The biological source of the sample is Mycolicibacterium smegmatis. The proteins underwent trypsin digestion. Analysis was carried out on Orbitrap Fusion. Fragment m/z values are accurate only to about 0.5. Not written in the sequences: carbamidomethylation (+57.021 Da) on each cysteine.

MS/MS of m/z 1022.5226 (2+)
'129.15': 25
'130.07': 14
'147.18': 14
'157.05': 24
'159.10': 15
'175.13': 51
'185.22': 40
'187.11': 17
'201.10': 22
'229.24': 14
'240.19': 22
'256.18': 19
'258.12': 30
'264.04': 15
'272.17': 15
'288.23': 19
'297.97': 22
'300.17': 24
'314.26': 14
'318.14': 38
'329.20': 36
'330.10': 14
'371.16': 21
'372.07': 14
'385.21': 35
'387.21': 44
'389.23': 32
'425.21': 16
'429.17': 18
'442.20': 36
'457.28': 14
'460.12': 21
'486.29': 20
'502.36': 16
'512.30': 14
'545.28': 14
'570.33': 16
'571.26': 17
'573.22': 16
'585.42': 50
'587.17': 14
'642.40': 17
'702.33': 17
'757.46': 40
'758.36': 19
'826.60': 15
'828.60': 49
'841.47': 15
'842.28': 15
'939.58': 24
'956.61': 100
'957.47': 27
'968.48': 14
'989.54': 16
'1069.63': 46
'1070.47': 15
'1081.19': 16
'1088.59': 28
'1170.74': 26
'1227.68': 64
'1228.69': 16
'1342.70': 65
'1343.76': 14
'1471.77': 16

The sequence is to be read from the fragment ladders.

Taking the precursor at m/z 1022.5226 with its charge of 2+, we get a neutral mass of 2043.031 Da.

In the y series, reading runs from the C-terminus and begins at water plus a proton (19.018):
y1 175.13: +156.11 = R
y2 288.23: +113.10 = L/I
y3 387.21: +98.98 = V
y4 486.29: +99.08 = V
y5 585.42: +99.13 = V
y7 757.46: +172.04 = a gap, perhaps A + T, or D + G
y9 956.61: +199.15 = a gap, perhaps A + K/Q
y10 1069.63: +113.02 = L/I
y11 1170.74: +101.11 = T
y12 1227.68: +56.94 = G
y13 1342.70: +115.02 = D
y14 1471.77: +129.07 = E
Last y ion to MH+: 572.27 = a gap, not read here

Reading the b ions from the N-terminus, with a proton (1.007) as the start:
b 389.23: +388.22 = a gap, not read here
b 460.12: +70.89 = A
b 573.22: +113.10 = L/I
b 702.33: +129.11 = E
b 1088.59: +386.26 = a gap, not read here

These singly charged ions give only part of the sequence: [388.22]ALEDGTL[199.15][172.04]VVVLR. Read L as L or I.

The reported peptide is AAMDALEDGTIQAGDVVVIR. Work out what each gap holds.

The gap of 388.22 is AAMD, calculated 388.142.
The gap of 199.15 is QA, calculated 199.096.
The gap of 172.04 is GD, calculated 172.048.
Whole peptide: calculated 2043.031 Da, measured 2043.031.

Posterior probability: 99%
Matched peaks: 157.05 y(1)-H2O | 175.13 y(1) | 256.18 b(3)-H2O | 288.23 y(2) | 371.16 b(4)-H2O | 387.21 y(3) | 389.23 b(4) | 442.20 b(5)-H2O | 460.12 b(5) | 486.29 y(4) | 545.28 a(6) | 573.22 b(6) | 585.42 y(5) | 702.33 b(7) | 757.46 y(7) | 758.36 y(7) isotope | 828.60 y(8) or y(16)++ | 939.58 y(9)-NH3 | 956.61 y(9) | 957.47 y(9) isotope | 1069.63 y(10) | 1088.59 b(11) | 1170.74 y(11) | 1227.68 y(12) | 1228.69 y(12) isotope | 1342.70 y(13) | 1343.76 y(13) isotope | 1471.77 y(14)